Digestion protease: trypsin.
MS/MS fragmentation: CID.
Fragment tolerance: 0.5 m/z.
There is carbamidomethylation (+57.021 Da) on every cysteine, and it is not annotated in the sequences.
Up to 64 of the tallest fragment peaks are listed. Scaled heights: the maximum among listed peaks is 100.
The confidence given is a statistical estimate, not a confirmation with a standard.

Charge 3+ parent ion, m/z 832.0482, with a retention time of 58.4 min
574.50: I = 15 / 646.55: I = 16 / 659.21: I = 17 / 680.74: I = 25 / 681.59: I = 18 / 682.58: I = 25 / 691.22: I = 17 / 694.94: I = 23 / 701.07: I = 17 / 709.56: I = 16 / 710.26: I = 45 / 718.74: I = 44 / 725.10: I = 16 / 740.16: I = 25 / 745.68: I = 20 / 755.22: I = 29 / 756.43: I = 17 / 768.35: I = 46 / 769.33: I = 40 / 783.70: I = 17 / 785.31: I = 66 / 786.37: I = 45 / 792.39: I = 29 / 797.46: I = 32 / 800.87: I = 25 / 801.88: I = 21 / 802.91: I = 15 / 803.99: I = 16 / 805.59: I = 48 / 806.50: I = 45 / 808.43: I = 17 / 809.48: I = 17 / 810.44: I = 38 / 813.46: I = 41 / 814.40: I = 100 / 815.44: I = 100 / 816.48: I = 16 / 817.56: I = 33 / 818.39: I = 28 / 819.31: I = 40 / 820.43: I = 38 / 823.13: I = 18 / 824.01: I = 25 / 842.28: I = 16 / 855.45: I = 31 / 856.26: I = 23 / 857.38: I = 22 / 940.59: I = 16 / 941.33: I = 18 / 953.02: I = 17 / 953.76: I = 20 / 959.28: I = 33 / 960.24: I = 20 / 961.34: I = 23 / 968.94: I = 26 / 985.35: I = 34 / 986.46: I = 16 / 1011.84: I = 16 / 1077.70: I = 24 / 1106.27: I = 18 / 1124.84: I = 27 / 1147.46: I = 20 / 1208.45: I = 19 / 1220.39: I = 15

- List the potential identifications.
  EEDRCGLVFNCEEAPLDVDVK
Estimated confidence: very high, 99%

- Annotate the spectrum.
  y12++: 694.94
b12++: 755.22
y13++: 768.35
y7: 785.31
y14++: 817.56
b7-H2O: 842.28
b14++: 855.45
b8-H2O: 941.33
b8: 959.28
y9: 985.35
y9 13C: 986.46
b9: 1106.27
b19++: 1124.84
b10: 1220.39

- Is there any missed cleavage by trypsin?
  1 left uncut: after R4.

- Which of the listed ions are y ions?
  y7, y9, y12, y13 and y14.

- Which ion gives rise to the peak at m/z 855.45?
  Assignment for m/z 855.45: b14++, i.e. the first 14 residues (EEDRCGLVFNCEEA), charge 2+.